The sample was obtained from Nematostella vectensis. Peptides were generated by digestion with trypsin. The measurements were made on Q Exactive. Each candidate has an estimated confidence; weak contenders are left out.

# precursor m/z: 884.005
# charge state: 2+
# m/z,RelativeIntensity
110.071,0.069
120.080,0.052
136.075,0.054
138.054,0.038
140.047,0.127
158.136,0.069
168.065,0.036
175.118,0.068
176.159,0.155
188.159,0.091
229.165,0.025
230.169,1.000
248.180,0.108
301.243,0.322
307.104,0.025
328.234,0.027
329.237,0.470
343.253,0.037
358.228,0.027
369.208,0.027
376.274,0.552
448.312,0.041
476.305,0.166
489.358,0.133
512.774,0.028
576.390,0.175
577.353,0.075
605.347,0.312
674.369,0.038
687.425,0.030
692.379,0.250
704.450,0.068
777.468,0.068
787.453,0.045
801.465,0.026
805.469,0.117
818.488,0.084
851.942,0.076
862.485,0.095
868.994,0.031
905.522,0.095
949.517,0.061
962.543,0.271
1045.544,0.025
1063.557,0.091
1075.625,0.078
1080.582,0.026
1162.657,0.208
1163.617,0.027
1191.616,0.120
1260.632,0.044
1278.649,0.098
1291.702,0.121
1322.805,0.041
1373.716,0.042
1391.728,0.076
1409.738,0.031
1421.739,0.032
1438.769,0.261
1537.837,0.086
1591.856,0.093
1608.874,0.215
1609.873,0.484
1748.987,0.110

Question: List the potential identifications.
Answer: [TMT6plex]-VFESLGSNQSIK[TMT6plex]
Conf.: 99%

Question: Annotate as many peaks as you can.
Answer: {"y1": 376.274, "y2": 489.358, "y3": 576.390, "y4": 704.450, "y5": 818.488, "y6": 905.522, "y7": 962.543, "y8": 1075.625, "y9": 1162.657, "y10": 1291.702, "y11": 1438.769, "b1": 329.237, "b2": 476.305, "b3": 605.347, "b4": 692.379, "b5": 805.469, "b6": 862.485, "b7": 949.517, "b8": 1063.557, "b9": 1191.616, "b10": 1278.649, "b11": 1391.728, "y4-NH3": 687.425, "y5-NH3": 801.465, "y11-NH3": 1421.739, "b4-H2O": 674.369, "b5-H2O": 787.453, "b8-H2O": 1045.544, "b10-H2O": 1260.632, "b11-H2O": 1373.716, "a1": 301.243, "a2": 448.312, "a3": 577.353, "a5": 777.468, "a9": 1163.617, "imm F": 120.080, "tag ion": 230.169}

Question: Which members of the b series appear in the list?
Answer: b1, b2, b3, b4, b5, b6, b7, b8, b9, b10 and b11.

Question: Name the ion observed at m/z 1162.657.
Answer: Assignment for m/z 1162.657: y9, i.e. the last 9 residues (SLGSNQSIK), charge 1+.

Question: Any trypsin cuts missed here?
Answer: No site was missed.

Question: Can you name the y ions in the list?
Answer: y1, y2, y3, y4, y5, y6, y7, y8, y9, y10 and y11.